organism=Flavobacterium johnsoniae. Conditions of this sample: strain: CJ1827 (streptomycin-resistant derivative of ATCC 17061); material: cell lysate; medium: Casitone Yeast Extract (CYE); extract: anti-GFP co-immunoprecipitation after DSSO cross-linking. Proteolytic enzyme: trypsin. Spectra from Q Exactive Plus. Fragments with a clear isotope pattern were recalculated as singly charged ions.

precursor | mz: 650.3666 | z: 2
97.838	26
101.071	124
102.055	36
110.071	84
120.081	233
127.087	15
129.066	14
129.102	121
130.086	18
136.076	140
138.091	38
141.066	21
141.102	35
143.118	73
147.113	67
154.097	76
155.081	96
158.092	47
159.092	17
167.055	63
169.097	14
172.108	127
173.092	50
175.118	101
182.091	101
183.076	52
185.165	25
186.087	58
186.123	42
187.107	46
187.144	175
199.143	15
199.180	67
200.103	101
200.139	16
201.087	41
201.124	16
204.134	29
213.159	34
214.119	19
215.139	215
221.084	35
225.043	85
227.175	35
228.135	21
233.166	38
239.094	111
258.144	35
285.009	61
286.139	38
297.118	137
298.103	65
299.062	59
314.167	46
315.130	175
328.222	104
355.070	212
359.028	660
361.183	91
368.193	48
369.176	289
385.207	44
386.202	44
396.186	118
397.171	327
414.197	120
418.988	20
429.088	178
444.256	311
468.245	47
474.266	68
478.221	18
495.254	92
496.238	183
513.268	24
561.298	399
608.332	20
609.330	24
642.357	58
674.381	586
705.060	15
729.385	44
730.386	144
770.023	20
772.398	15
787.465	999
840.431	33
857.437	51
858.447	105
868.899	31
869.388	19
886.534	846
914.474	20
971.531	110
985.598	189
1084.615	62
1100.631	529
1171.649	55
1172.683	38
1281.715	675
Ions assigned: 787.465 is y7, 886.534 is y8, 674.381 is y6, 1100.631 is y10, 561.298 is y5, 397.171 is b4-NH3, 985.598 is y9, 496.238 is b5-NH3, 315.130 is b3, 297.118 is b3-H2O, 172.108 is a2, 101.071 is a1, 414.197 is b4, 396.186 is b4-H2O, 182.091 is b2-H2O, 175.118 is y1, 200.103 is b2, 495.254 is b5-H2O, 361.183 is y3, 474.266 is y4, 199.180 is int. IL-CO, 298.103 is b3-NH3, 183.076 is b2-NH3, 158.092 is y1-NH3, 386.202 is a4, 385.207 is int. ADVV, 286.139 is int. ADV, 102.055 is Imm-E, 258.144 is int. SIG, 227.175 is int. IL, 213.159 is int. VI, 185.165 is int. VI-CO, 513.268 is b5, 201.124 is int. LS, 199.143 is int. VV
Putative IDs:
1. QADVVILSIGER (99%)
PTMs: none; Molecular formula: C56H98N16O19; Calculated monoisotopic mass: 1298.7194 Da; Intensity explained: 51%; Bond coverage: 9 of 11; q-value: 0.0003; Order not shown by the fragments: Q1-A2, G10-E11